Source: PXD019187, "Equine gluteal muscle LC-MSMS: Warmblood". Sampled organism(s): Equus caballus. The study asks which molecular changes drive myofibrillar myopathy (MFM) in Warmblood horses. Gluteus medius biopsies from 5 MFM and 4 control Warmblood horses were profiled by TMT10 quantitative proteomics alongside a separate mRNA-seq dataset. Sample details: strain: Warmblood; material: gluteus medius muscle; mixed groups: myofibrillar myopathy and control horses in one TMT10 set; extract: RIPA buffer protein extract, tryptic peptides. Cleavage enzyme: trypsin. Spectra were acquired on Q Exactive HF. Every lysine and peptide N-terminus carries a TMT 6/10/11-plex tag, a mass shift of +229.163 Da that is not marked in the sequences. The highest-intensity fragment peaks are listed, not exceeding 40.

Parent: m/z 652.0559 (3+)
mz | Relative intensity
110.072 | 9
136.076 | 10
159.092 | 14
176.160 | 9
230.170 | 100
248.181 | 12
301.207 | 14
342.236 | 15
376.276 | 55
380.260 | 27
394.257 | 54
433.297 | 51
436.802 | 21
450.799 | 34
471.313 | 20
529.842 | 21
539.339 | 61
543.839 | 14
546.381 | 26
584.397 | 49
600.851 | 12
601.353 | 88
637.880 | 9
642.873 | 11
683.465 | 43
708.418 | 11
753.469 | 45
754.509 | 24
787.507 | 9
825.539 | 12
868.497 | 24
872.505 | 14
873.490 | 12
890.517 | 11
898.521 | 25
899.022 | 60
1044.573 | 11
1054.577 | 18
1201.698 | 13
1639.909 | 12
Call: AKELWDTLYK
Estimated confidence: 0.99
PTMs: only the fixed ones; Explained intensity: 53%; Bonds covered: 7 of 9; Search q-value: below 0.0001; Measured neutral mass: 1953.146 Da; Stretches of unproven order: K2-E3, T7-L8
Fragment matches:
376.276 → y1
539.339 → y2
753.469 → y4
868.497 → y5
1054.577 → y6
301.207 → b1
787.507 → b3
394.257 → b3^2+
450.799 → b4^2+
543.839 → b5^2+
1201.698 → b6
601.353 → b6^2+
708.418 → b8^2+
642.873 → b7-H2O^2+
136.076 → Imm-Y
159.092 → Imm-W
230.170 → tag ion